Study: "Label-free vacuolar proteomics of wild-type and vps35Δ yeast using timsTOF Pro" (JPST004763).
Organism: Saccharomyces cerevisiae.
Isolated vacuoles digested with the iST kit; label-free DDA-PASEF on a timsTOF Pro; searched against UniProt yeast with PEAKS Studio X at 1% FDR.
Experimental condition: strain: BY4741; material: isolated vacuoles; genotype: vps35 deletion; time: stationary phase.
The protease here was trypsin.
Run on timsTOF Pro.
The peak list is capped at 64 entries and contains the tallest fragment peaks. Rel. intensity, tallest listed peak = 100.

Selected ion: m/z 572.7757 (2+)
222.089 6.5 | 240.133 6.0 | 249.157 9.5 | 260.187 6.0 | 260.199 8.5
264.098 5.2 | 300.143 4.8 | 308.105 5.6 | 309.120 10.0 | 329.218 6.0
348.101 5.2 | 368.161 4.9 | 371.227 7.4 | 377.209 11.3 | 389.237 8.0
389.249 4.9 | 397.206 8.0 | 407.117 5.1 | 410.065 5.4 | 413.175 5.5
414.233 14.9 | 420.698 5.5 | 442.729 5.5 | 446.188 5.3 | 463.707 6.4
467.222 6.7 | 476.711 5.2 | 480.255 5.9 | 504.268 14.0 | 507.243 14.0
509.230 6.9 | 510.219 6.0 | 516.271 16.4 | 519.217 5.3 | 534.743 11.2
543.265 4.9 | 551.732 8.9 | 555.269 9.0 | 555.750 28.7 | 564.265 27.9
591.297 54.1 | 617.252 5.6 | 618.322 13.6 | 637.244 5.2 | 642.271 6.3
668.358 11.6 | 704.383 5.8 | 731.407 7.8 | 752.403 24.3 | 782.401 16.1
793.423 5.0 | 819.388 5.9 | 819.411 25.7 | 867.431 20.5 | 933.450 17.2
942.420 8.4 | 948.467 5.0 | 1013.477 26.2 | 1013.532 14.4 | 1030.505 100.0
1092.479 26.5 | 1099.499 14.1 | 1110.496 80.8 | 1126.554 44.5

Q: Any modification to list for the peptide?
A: No, none to report.

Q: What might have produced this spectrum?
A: NPNDLSDELK
Assignment confidence: confident, 99%
Other candidates: -

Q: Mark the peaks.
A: 1030.505 -> y9+, 591.297 -> y5+, 564.265 -> parent-NH3++, 1013.477 -> y9-NH3+, 819.411 -> y7+, 933.450 -> y8+, 504.268 -> y4+, 507.243 -> y9-NH3++, 309.120 -> b3-NH3+, 260.199 -> y2+, 389.237 -> y3+, 371.227 -> y3-H2O+, 467.222 -> y8++, 642.271 -> int(PNDLSD), 704.383 -> y6+

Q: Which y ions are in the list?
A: y2, y3, y4, y5, y6, y7, y8 and y9.

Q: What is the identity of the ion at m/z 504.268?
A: The annotation at m/z 504.268 is y4+, which stands for the last 4 residues (DELK), charge 1+.

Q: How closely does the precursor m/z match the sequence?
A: The calculated m/z equals 572.7777; accordingly, the error equals -3.4 ppm.